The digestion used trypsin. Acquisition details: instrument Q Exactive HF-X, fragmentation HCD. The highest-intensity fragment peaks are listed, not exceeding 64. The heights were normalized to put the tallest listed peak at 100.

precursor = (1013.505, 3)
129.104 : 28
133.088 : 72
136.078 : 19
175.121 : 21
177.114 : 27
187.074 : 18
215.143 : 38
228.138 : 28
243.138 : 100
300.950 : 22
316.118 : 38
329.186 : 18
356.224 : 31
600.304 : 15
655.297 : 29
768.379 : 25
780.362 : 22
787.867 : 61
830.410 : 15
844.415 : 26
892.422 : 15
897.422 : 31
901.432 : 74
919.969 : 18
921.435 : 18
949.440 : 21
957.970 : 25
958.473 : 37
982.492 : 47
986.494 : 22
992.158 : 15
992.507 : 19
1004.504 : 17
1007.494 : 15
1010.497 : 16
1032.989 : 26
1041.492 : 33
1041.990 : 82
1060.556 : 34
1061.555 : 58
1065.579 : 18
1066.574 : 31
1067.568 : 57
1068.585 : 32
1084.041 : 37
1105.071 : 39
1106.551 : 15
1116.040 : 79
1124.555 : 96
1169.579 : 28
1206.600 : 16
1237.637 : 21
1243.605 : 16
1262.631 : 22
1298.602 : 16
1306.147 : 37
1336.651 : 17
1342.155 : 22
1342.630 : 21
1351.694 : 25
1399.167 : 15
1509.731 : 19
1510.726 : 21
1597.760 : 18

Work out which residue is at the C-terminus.
Arginine, symbol R.

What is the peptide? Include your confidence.
IEIAQEADHVHTDDINLGGLELGM[Oxidation]FER
Confidence in the match: 99%
Next best: n/a

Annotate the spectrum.
y1 +R 175.12
y5 655.30
y6 +L 768.38
y7 +E 897.42
y8 +L 1010.50
y10 +GG 1124.56
y11 +L 1237.64
y12 +N 1351.69
y24++ 1342.16
b2 +IE 243.14
b3 +I 356.22
b9 1007.49
b10 +V 1106.55
b11 +H 1243.61
b14++ +TDD 787.87
b15++ +I 844.42
b16++ +N 901.43
b17++ +L 957.97
b18++ +G 986.49
y8-H2O 992.51
y10-CH4SO 1060.56
y17-NH3++ 958.47
y21-NH3++ 1169.58
b16-H2O++ 892.42
a2 215.14
internal LGG 228.14
internal EAD 316.12

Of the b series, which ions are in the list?
b2, b3, b9, b10, b11, b14, b15, b16, b17 and b18.

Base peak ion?
That's b2 at m/z 243.138, in other words the first 2 residues (IE), charge 1+.